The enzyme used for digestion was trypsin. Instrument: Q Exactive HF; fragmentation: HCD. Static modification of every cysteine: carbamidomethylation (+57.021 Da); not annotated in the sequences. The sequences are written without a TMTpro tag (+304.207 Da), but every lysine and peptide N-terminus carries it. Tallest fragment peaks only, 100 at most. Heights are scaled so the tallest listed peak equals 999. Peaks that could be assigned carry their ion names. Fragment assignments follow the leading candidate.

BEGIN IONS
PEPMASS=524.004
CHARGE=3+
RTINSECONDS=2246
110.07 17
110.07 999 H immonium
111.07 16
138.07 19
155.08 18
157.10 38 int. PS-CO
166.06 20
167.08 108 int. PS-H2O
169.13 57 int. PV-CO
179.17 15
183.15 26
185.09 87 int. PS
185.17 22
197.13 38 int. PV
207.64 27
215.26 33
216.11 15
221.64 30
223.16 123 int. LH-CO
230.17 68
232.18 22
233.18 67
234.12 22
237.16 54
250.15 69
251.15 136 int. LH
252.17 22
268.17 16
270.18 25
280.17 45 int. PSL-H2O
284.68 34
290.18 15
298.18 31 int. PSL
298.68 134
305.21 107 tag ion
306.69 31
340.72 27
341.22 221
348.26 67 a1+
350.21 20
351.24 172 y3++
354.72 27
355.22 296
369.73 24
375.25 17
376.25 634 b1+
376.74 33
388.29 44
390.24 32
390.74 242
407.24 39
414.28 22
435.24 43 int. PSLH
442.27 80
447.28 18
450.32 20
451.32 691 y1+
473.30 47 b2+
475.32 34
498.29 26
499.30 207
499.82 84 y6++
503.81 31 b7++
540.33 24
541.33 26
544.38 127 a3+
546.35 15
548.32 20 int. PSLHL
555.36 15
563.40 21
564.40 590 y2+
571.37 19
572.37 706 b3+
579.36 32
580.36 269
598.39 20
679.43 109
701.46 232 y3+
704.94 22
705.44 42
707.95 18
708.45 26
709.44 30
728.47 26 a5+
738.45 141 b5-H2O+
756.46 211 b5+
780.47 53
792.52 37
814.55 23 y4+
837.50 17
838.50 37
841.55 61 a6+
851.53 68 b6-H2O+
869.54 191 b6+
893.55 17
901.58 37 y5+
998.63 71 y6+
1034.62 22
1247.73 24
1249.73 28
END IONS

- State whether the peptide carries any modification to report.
  Nope.

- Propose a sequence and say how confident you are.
  APVPSLHLK (very strong, 99%)

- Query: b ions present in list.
  b1, b2, b3, b5, b6 and b7.

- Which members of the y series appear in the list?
  y1, y2, y3, y4, y5 and y6.

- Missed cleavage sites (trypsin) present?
  Missed cleavages: none.

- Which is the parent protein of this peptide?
  Adipose-secreted signaling protein (ADISSP, Q9GZN8), residues 83 to 91.